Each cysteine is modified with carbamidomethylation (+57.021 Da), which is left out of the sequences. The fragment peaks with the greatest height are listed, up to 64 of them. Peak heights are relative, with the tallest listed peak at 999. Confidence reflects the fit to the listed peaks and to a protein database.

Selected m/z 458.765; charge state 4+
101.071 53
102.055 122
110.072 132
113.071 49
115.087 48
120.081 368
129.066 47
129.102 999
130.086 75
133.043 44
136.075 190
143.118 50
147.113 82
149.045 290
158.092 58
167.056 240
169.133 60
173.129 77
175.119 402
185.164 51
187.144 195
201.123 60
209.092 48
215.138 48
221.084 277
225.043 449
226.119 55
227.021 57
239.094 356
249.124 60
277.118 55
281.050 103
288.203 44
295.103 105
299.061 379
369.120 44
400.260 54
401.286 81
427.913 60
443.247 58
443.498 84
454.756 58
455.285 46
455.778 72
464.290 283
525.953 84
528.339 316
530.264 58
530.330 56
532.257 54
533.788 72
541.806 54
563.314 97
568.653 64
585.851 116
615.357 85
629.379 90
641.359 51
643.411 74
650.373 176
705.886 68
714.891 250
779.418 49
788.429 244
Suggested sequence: KKFEEDKQRIELLR
Certainty: 0.99
PTMs: none | Calculated monoisotopic mass: 1831.0316 Da | Matched intensity: 49% | Bond coverage: 13 of 13 | Observed mass: 1831.031 Da
Fragment assignments: 129.102 = b2++, 175.119 = y1, 120.081 = imm(F), 528.339 = y8++, 464.290 = y7++, 714.891 = y11++, 788.429 = y12++, 650.373 = y10++, 102.055 = imm(E), 585.851 = y9++, 525.953 = y12+++, 401.286 = y3, 643.411 = y5, 455.778 = y7-NH3++, 705.886 = y11-H2O++, 568.653 = y13+++, 249.124 = int FE-CO, 158.092 = y1-NH3, 530.330 = y4, 277.118 = int FE, 400.260 = y6++, 101.071 = imm(Q), 641.359 = y10-H2O++, 779.418 = y12-H2O++, 455.285 = y7-H2O++, 288.203 = y2

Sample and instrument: Species of origin: Homo sapiens. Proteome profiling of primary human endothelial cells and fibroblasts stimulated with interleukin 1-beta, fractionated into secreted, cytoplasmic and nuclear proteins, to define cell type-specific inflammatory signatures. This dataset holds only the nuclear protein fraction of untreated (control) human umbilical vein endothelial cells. For digestion, trypsin was used. The data were collected using HCD fragmentation.